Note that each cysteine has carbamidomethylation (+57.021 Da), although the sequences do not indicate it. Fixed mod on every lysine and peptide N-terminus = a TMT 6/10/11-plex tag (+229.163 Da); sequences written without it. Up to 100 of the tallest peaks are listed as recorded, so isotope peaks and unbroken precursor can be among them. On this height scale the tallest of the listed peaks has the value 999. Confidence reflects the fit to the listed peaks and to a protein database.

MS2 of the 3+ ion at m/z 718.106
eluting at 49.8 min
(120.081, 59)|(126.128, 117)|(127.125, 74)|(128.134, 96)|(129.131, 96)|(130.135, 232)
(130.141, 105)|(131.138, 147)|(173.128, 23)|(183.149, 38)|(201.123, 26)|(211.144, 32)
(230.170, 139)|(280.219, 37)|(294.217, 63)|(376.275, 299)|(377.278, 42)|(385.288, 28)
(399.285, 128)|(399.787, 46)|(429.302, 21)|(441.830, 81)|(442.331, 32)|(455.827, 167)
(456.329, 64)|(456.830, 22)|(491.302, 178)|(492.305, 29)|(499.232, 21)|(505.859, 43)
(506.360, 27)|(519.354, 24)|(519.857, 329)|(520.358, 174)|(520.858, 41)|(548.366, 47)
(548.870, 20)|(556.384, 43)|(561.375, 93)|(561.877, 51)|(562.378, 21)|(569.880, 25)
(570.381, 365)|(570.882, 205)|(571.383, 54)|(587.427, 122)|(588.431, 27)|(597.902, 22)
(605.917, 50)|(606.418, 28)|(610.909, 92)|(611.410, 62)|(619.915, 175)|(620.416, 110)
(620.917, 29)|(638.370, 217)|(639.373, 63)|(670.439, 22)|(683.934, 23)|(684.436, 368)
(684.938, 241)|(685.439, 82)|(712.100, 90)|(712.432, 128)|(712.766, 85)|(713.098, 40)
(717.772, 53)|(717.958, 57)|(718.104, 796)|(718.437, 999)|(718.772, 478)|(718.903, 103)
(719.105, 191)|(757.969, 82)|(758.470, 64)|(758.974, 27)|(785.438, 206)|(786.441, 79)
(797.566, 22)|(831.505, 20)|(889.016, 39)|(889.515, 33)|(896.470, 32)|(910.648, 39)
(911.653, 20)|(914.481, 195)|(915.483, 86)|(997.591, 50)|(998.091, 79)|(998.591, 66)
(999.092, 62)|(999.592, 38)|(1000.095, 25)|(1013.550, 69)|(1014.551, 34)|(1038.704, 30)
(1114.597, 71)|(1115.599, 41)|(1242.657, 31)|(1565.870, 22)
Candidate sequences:
  KPLIQTVEFFDK | very strong
PTMs: only the fixed ones
Molecular formula: C94[13C]12H169N18[15N]3O25
Backbone bonds with an ion: 10 of 11
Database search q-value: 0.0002
Protein: Protein HflC (hflC, A0A6P1ZMA4)
Residues: 52-63
Observed mass: 2151.296 Da
Order not shown by the fragments: P2-L3
Ion assignments:
* 120.08 = immonium F
* 126.13 = reporter ion
* 127.13 = reporter ion
* 128.13 = reporter ion
* 129.13 = reporter ion
* 130.14 = reporter ion
* 130.14 = reporter ion
* 131.14 = reporter ion
* 173.13 = TV-CO internal
* 183.15 = PL-CO internal
* 201.12 = TV internal
* 211.14 = PL internal
* 230.17 = intact tag
* 294.22 = b1 2+
* 376.28 = y1
* 377.28 = y1 13C
* 399.29 = b3 2+
* 399.79 = b3 2+ 13C
* 455.83 = b4 2+
* 456.33 = b4 2+ 13C
* 456.83 = b4 2+ 13C2
* 491.30 = y2
* 492.31 = y2 13C
* 519.86 = b5 2+
* 520.36 = b5 2+ 13C
* 520.86 = b5 2+ 13C2
* 561.38 = b6-H2O 2+
* 561.88 = b6-H2O 2+ 13C
* 562.38 = b6-H2O 2+ 13C2
* 570.38 = b6 2+
* 570.88 = b6 2+ 13C
* 571.38 = b6 2+ 13C2
* 587.43 = b1
* 588.43 = b1 13C
* 610.91 = b7-H2O 2+
* 611.41 = b7-H2O 2+ 13C
* 619.92 = b7 2+
* 620.42 = b7 2+ 13C
* 620.92 = b7 2+ 13C2
* 638.37 = y3
* 639.37 = y3 13C
* 684.44 = b8 2+
* 684.94 = b8 2+ 13C
* 685.44 = b8 2+ 13C2
* 712.10 = parent-H2O 3+
* 712.43 = parent-H2O 3+ 13C
* 712.77 = parent-H2O 3+ 13C2
* 713.10 = parent-H2O 3+ 13C3
* 718.10 = parent 3+
* 718.44 = parent 3+ 13C
* 718.77 = parent 3+ 13C2
* 719.11 = parent 3+ 13C3
* 757.97 = b9 2+
* 758.47 = b9 2+ 13C
* 758.97 = b9 2+ 13C2
* 785.44 = y4
* 786.44 = y4 13C
* 797.57 = b3
* 831.51 = b10 2+
* 889.02 = b11 2+
* 889.52 = b11 2+ 13C
* 896.47 = y5-H2O
* 910.65 = b4
* 911.65 = b4 13C
* 914.48 = y5
* 915.48 = y5 13C
* 1013.55 = y6
* 1014.55 = y6 13C
* 1038.70 = b5
* 1114.60 = y7
* 1115.60 = y7 13C
* 1242.66 = y8
* 1565.87 = y11

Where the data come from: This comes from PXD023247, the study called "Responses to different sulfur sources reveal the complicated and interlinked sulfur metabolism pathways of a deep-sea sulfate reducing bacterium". The sample under study is from Oceanidesulfovibrio marinus. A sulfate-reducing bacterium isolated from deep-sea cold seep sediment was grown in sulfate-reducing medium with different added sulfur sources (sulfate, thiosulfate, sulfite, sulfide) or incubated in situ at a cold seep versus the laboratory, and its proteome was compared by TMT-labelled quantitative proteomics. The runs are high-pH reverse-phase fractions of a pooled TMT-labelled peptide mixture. Experimental condition: run type: fraction series; strain: CS1; material: cells. The peptides result from digestion with trypsin. MS instrument: Q Exactive Plus | fragmentation: HCD.